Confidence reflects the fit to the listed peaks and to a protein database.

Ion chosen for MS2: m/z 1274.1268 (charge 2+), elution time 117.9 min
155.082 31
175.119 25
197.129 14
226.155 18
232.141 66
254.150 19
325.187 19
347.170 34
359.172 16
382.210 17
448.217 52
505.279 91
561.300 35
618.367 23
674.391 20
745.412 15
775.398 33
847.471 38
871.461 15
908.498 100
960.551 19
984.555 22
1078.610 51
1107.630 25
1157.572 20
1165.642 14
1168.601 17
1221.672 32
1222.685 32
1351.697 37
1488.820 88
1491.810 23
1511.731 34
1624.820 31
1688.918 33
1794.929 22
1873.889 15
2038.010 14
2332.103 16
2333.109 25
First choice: FAQYGDAGLLC[Carbamidomethyl]GTDGLPHLITDGR [0.99]
Molecular formula: C111H171N31O36S
Theoretical neutral mass: 2546.2224 Da
Intensity explained: 42%
Explained peaks:
155.082 31 unassigned
175.119 25 y1
197.129 14 unassigned
226.155 18 unassigned
232.141 66 y2
254.150 19 unassigned
325.187 19 unassigned
347.170 34 b3
359.172 16 unassigned
382.210 17 unassigned
448.217 52 y4
505.279 91 unassigned
561.300 35 y5
618.367 23 unassigned
674.391 20 y6
745.412 15 unassigned
775.398 33 unassigned
847.471 38 unassigned
871.461 15 unassigned
908.498 100 y8
960.551 19 unassigned
984.555 22 unassigned
1078.610 51 y10
1107.630 25 unassigned
1157.572 20 unassigned
1165.642 14 unassigned
1168.601 17 unassigned
1221.672 32 unassigned
1222.685 32 unassigned
1351.697 37 y13
1488.820 88 unassigned
1491.810 23 unassigned
1511.731 34 y14
1624.820 31 y15
1688.918 33 unassigned
1794.929 22 y17
1873.889 15 unassigned
2038.010 14 y20
2332.103 16 unassigned
2333.109 25 unassigned

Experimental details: Digestion: trypsin. Instrument used: Q Exactive.